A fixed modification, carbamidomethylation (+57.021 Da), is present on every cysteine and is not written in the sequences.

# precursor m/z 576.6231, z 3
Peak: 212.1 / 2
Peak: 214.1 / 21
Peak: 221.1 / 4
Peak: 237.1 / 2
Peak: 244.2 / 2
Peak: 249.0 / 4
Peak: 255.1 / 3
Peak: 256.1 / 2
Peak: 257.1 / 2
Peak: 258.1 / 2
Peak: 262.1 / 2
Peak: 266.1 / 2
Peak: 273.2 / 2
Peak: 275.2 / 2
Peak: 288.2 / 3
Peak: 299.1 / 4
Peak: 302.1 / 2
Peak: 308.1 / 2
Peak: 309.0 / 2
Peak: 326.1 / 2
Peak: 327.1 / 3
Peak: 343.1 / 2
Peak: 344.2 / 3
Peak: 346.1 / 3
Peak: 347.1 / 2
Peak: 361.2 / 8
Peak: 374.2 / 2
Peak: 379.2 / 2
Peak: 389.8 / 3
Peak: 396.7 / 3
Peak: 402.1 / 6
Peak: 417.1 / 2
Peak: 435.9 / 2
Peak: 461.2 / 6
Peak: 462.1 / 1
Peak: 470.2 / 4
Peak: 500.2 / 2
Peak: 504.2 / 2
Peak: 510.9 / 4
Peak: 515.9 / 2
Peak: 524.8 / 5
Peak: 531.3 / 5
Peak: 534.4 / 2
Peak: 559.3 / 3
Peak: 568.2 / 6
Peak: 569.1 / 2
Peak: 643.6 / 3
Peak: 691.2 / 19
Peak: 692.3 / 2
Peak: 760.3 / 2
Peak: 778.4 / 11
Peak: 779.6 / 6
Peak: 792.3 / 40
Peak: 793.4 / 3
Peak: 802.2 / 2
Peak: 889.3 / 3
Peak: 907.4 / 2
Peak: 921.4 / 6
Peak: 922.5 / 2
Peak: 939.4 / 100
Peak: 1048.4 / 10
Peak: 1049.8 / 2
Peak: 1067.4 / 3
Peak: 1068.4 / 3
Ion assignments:
* 275.2 = y2
* 374.2 = y3
* 568.2 = y5
* 778.4 = y7
* 389.8 = y7++
* 907.4 = y8
* 1067.4 = y9
* 569.1 = y5 isotope
* 1068.4 = y9 isotope
Best candidate: AVNGTAFCEPIGHVQK [probable]
Calculated mass: 1726.8461 Da
Precursor mass error: +0.8 ppm
Neutral mass: 1726.847 Da
Order taken from the database: A1-F7, P10-I11, G12-H13, Q15-K16

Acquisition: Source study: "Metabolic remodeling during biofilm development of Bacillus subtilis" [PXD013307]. Origin (species): Bacillus subtilis subsp. subtilis NCIB 3610 = ATCC 6051 = DSM 10. Experimental condition: strain: NCIB 3610; material: pellicle biofilm cells; time: 28 h. Digestion of the proteins employed trypsin. Fragmentation was done with HCD. Fragment m/z values are accurate only to about 0.5.